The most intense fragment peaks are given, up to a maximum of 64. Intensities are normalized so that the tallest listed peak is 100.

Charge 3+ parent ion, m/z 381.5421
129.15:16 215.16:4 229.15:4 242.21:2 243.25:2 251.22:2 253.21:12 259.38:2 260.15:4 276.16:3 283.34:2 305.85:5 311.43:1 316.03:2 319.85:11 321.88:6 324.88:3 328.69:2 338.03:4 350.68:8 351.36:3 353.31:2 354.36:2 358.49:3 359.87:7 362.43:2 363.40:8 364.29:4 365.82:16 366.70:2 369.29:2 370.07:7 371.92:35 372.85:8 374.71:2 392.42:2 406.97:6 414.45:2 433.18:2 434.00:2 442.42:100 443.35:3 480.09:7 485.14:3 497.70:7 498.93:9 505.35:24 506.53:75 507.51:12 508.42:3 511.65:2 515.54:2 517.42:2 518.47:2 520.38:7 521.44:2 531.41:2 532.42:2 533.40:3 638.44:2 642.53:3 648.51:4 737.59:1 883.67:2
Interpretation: MKAGIHPNFK, probability 99%
Theoretical neutral mass: 1141.6066 Da; Precursor mass error: -1.9 ppm; Bond coverage: 6 of 9; Source protein: Large ribosomal subunit protein bL31 (rpmE, Q03223); Residues: 1-10; Measured neutral mass: 1141.604 Da
Identified fragments: 505.35 (y4) | 253.21 (y4^2) | 642.53 (y5) | 321.88 (y5^2) | 406.97 (y7^2) | 442.42 (y8^2) | 506.53 (y9^2) | 260.15 (b2) | 638.44 (b6) | 319.85 (b6^2) | 498.93 (b9^2) | 129.15 (y1-H2O) | 276.16 (y2-H2O)

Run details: Source organism: Bacillus subtilis subsp. subtilis str. 168. Sample details: strain: 168 trp+; material: cells (intracellular proteins); extract: Arg-C digest; method: LTQ Orbitrap Elite, CID. Fragmentation was carried out by CID. Expect fragment mass errors of up to 0.5 m/z.